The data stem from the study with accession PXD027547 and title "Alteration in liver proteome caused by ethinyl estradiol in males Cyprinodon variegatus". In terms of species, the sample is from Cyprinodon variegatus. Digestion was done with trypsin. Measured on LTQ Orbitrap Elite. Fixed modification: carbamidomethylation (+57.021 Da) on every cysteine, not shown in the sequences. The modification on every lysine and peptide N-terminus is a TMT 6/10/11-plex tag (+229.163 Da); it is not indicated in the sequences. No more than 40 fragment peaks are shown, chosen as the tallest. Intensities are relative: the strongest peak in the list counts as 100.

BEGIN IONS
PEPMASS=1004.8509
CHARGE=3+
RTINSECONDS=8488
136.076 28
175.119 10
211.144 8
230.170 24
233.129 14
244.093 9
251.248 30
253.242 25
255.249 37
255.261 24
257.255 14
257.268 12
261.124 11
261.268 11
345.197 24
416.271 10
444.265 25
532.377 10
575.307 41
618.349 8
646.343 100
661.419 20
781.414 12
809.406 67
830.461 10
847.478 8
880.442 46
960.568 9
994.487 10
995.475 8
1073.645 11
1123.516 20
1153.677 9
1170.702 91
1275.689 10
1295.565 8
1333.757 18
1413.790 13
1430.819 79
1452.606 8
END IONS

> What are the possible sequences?
* DVMAYANEGDSSLPYPIIADEKR, 99%

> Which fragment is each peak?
[(175.119, "y1"), (532.377, "y2"), (661.419, "y3"), (847.478, "y5"), (960.568, "y6"), (1073.645, "y7"), (1170.702, "y8"), (1333.757, "y9"), (1430.819, "y10"), (345.197, "b1"), (444.265, "b2"), (575.307, "b3"), (646.343, "b4"), (809.406, "b5"), (880.442, "b6"), (994.487, "b7"), (1295.565, "b10"), (830.461, "y5-17"), (1153.677, "y8-17"), (1413.790, "y10-17"), (1452.606, "b12-17"), (416.271, "a2"), (618.349, "a4"), (781.414, "a5"), (211.144, "LP internal"), (233.129, "PY-28 internal"), (244.093, "NE internal"), (261.124, "PY internal"), (136.076, "Imm-Y"), (230.170, "whole tag")]